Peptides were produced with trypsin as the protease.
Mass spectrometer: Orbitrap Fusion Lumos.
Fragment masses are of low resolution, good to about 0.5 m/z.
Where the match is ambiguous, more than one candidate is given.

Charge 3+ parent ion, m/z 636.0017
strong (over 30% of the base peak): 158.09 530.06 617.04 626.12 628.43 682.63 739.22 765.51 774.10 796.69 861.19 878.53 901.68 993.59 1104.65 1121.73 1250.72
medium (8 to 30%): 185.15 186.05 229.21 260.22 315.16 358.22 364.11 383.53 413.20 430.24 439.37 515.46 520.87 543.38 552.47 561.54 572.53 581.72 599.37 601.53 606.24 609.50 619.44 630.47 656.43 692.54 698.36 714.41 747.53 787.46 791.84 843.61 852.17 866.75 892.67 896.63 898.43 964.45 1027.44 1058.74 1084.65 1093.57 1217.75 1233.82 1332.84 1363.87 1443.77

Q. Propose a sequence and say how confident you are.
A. NAEDLLEQDIHPTAVIK 0.99

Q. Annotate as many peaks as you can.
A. 260.22 y2, 628.43 y6, 765.51 y7, 383.53 y7^2, 878.53 y8, 993.59 y9, 1121.73 y10, 561.54 y10^2, 1250.72 y11, 626.12 y11^2, 1363.87 y12, 682.63 y12^2, 796.69 y14^2, 861.19 y15^2, 896.63 y16^2, 186.05 b2, 315.16 b3, 543.38 b5, 656.43 b6, 747.53 y7-H2O, 552.47 y10-H2O^2, 617.04 y11-H2O^2, 787.46 y14-H2O^2, 852.17 y15-H2O^2, 413.20 b4-NH3, 158.09 a2, 430.24 y4 or b4, 739.22 y13^2 or b13^2